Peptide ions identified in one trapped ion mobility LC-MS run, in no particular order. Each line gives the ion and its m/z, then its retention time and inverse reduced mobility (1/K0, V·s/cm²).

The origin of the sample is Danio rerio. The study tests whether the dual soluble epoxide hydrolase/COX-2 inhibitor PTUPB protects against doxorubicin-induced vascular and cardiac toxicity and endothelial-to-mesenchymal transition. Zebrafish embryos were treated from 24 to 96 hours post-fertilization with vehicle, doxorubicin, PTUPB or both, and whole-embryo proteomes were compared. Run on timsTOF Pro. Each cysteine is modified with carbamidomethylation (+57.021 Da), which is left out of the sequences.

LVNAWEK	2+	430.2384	54.0	0.746
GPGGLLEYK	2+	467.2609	32.7	0.788
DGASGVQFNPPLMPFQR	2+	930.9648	66.4	1.071
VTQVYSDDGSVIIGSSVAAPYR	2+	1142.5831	57.3	1.197
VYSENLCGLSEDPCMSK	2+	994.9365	50.7	1.116
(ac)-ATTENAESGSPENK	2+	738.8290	20.0	0.968
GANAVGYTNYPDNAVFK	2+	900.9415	54.8	1.081
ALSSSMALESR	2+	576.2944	29.4	0.866
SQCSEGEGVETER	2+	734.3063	19.1	0.919
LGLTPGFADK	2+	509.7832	58.8	0.808
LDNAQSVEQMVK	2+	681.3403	49.8	0.951
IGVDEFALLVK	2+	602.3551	67.9	0.902
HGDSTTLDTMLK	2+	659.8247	31.9	0.928
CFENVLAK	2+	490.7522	32.4	0.823
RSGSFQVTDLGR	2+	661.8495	31.0	0.917
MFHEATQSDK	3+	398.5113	19.0	0.680
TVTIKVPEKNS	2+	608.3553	26.6	0.903
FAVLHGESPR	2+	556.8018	27.3	0.918
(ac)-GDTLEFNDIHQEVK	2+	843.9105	55.3	1.092
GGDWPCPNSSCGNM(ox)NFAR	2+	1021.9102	47.5	1.101
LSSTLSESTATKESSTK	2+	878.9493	22.8	1.115
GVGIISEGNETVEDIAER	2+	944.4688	57.8	1.097
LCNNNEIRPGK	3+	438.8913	20.0	0.721
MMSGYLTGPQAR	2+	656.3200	54.7	0.920
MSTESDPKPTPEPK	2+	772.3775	20.6	0.980
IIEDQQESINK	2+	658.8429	23.3	0.913
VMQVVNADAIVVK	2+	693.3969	59.0	0.956
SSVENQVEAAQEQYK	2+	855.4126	41.5	1.020
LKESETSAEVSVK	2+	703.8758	22.8	0.968
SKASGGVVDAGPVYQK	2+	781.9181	25.1	0.993
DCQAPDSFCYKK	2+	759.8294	25.4	0.968